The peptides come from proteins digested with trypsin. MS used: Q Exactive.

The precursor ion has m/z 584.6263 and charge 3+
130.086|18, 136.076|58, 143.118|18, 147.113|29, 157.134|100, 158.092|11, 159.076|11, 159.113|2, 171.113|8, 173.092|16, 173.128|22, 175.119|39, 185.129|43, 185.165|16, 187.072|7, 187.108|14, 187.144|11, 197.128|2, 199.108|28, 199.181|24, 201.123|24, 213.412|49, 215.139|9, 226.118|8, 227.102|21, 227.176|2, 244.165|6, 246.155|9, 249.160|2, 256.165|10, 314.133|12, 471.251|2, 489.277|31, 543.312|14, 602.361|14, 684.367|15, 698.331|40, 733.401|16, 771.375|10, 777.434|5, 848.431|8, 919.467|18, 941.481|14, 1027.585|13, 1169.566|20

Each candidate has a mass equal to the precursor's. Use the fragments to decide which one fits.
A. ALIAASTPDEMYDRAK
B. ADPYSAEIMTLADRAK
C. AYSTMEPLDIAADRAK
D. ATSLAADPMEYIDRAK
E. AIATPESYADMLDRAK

E, which is AIATPESYADMLDRAK. The b and y ions that match come to 3 for A, 3 for B, 2 for C, 4 for D and 10 for E.

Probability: 0.99
Ions assigned: 130.086 [y1-NH3]; 136.076 [Imm-Y]; 147.113 [y1]; 157.134 [a2]; 159.076 [AD-CO internal]; 171.113 [TP-CO internal]; 173.092 [AT internal]; 185.129 [b2]; 187.072 [AD internal]; 199.108 [TP internal]; 201.123 [y2-NH3]; 227.102 [PE internal]; 256.165 [b3]; 314.133 [PES internal]; 489.277 [y4]; 602.361 [y5]; 698.331 [y12^2]; 733.401 [y6]; 848.431 [y7]; 919.467 [y8]; 1169.566 [y10]